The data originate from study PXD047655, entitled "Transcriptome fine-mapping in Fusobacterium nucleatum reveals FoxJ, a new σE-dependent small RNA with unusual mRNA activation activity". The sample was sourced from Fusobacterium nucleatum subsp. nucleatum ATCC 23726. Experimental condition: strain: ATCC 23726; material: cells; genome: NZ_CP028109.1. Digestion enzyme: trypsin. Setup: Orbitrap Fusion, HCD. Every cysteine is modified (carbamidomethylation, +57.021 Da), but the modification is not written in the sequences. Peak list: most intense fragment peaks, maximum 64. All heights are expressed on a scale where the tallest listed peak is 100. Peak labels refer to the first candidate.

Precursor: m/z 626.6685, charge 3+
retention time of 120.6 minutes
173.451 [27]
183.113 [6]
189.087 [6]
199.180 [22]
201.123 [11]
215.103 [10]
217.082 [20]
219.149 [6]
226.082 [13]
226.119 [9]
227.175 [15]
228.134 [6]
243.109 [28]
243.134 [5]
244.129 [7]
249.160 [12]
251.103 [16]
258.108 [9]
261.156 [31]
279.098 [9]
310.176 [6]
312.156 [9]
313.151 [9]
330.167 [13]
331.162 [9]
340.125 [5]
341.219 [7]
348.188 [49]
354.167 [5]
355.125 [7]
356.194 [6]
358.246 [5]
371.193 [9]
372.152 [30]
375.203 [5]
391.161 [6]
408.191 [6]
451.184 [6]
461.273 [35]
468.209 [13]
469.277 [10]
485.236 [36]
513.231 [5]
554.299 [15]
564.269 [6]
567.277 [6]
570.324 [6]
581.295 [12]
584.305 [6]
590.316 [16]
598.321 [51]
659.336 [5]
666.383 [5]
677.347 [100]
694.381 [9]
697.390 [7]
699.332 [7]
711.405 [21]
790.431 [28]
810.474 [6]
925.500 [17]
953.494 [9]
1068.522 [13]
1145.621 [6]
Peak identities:
y2+	261.156
y3+	348.188
y4+	461.273
y5+	590.316
y6+	677.347
y7+	790.431
y8+	953.494
y9+	1068.522
y10++	584.305
b2+	227.175
b3+	341.219
b4+	469.277
b5+	598.321
b6+	711.405
b7+	810.474
b8+	925.500
y2-NH3+	244.129
y3-NH3+	331.162
y6-H2O+	659.336
b5-NH3+	581.295
b6-NH3+	694.381
a2+	199.180
a5+	570.324
internal IS-H2O	183.113
internal SE-CO	189.087
internal IS	201.123
internal VD	215.103
internal SE	217.082
internal IN	228.134
internal NQ	243.109
internal EI	243.134
internal DY-CO	251.103
internal QE	258.108
internal DY	279.098
internal ISE-H2O	312.156
internal ISE	330.167
internal INQ	356.194
internal QEI	371.193
internal NQE	372.152
internal INQE	485.236
Peptide call: IINQEIVDYISEISNK
How sure: almost certain
Could also be: n/a
Monoisotopic mass: 1876.9782 Da; Precursor error: +2.9 ppm; Explained intensity: 78%; Protein: GTPase HflX (hflX, D5RDR1); Stretches of unproven order: N15-K16